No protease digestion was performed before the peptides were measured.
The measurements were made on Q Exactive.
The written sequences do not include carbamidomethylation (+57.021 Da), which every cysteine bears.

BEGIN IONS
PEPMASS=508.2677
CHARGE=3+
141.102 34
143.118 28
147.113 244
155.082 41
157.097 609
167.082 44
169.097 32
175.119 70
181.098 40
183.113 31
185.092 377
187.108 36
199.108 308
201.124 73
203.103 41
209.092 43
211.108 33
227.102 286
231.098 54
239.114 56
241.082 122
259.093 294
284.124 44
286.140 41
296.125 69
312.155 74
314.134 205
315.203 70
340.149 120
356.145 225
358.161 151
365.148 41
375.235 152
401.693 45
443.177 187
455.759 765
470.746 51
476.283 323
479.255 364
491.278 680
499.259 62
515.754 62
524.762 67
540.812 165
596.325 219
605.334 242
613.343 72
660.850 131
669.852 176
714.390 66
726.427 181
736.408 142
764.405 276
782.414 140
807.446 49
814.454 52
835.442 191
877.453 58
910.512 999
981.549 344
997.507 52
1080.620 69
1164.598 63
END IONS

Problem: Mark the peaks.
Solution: 147.11 -> y1; 315.20 -> y3; 726.43 -> y7; 910.51 -> y9; 455.76 -> y9++; 981.55 -> y10; 491.28 -> y10++; 1080.62 -> y11; 540.81 -> y11++; 605.33 -> y12++; 669.85 -> y13++; 479.26 -> y14+++; 185.09 -> b2; 314.13 -> b3; 443.18 -> b4; 201.12 -> y2-NH3; 596.33 -> y12-H2O++; 660.85 -> y13-H2O++; 167.08 -> b2-H2O; 296.13 -> b3-H2O; 157.10 -> a2; 286.14 -> a3; 141.10 -> internal AP-CO; 169.10 -> internal AP; 199.11 -> internal PE-CO; 209.09 -> internal PE-H2O; 227.10 -> internal PE; 231.10 -> internal EE-CO; 241.08 -> internal EE-H2O; 259.09 -> internal EE; 340.15 -> internal EEV-H2O; 356.15 -> internal PEE; 358.16 -> internal EEV

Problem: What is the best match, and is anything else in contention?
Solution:
1. SPEEVAPSPRASPAK	almost certain, 99%